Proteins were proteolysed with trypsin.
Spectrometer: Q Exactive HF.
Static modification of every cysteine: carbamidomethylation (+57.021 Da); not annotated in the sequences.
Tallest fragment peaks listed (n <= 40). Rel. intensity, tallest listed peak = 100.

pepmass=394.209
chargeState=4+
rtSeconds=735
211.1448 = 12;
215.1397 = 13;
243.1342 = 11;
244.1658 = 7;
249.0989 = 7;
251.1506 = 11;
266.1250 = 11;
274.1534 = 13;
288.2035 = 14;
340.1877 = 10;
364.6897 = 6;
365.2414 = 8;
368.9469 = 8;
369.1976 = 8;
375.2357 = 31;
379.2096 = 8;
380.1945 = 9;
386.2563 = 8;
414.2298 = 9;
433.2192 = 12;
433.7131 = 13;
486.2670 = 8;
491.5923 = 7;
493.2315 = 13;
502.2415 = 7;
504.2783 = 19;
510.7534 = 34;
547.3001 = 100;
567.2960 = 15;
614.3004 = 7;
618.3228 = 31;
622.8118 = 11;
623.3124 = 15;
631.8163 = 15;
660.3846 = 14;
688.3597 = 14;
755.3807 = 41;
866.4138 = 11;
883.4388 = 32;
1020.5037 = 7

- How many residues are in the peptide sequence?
  13 residues.

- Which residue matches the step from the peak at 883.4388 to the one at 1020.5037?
  They sit 137.0649 apart, and that matches histidine (H) (residue mass 137.0589).

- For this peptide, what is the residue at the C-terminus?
  Residue: arginine (R).

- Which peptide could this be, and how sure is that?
  TPLELHQHNESLR (near certain)

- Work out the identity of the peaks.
  y2 at 288.20; y3 at 375.24; y4 at 504.28; y5 at 618.32; y6 at 755.38; y7 at 883.44; y8 at 1020.50; y8++ at 510.75; y9++ at 567.30; y10++ at 631.82; y11++ at 688.36; y12+++ at 491.59; y12++++ at 368.95; y4-H2O at 486.27; y7-NH3 at 866.41; y7-H2O++ at 433.22; y7-NH3++ at 433.71; y8-NH3++ at 502.24; y10-H2O++ at 622.81; PL internal at 211.14; LE-CO internal at 215.14; LE internal at 243.13; LH internal at 251.15; HQ internal at 266.13; PLE internal at 340.19; LHQ internal at 379.21; ELH internal at 380.19; y12++++ isotope at 369.20; y10-H2O++ isotope at 623.31